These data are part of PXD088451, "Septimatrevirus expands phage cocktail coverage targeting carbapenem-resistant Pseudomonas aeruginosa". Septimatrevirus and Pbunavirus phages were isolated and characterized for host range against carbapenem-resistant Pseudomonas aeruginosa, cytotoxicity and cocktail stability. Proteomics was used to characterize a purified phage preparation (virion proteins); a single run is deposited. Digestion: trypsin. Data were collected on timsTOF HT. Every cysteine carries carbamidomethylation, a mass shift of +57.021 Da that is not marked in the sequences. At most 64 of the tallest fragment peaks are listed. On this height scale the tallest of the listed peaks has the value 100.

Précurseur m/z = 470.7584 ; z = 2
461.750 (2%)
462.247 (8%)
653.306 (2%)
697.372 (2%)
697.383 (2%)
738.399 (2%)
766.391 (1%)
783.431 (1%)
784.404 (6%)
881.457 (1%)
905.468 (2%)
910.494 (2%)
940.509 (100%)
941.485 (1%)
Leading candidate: RSHNASLR (confidence 0.99)
Mods: none | Elemental formula: C37H65N17O12 | Monoisotopic mass: 939.4999 Da | Precursor mass error: +2.5 ppm | Share of listed intensity explained: 93% | Measured neutral mass: 939.502 Da | Order not shown by the fragments: H3-S6
Annotated peaks: 940.509 is p | 462.247 is p-NH3^2+ | 784.404 is y7 | 461.750 is p-H2O^2+ | 697.372 is y6 | 738.399 is a7 | 653.306 is b6 | 766.391 is b7